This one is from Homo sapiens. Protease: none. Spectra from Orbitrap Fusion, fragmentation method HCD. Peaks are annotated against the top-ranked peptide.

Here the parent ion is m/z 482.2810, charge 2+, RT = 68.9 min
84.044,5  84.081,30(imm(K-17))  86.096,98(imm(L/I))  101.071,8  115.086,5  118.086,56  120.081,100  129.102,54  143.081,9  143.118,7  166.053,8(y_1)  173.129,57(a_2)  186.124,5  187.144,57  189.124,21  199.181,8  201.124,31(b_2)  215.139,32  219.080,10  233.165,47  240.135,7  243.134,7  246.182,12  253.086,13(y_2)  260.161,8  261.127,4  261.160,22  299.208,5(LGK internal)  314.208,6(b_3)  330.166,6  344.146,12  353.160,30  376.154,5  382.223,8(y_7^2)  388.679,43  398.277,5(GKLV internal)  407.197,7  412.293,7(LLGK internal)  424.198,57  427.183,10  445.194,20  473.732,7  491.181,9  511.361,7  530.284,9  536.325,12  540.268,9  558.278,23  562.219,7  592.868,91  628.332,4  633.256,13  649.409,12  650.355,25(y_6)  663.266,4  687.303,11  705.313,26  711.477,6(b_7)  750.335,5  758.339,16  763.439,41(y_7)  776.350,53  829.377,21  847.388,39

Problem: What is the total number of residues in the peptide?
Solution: 9 residues long.

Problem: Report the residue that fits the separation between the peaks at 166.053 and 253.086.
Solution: For a gap of 87.033, the match is serine (S), with residue mass 87.032.

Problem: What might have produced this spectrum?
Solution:
1) SLLGKLVSM(+15.99) 0.95
Looks chimeric with: TLDDIM(+15.99)AAV (2+), giving y_1 (118.086); y_2 (189.124); b_2 (215.139); y_3 (260.161); b_3 (330.166); y_4 (407.197); b_4 (445.194); b_5 (558.278); b_6 (705.313); y_7 (750.335); b_7 (776.350); b_8 (847.388)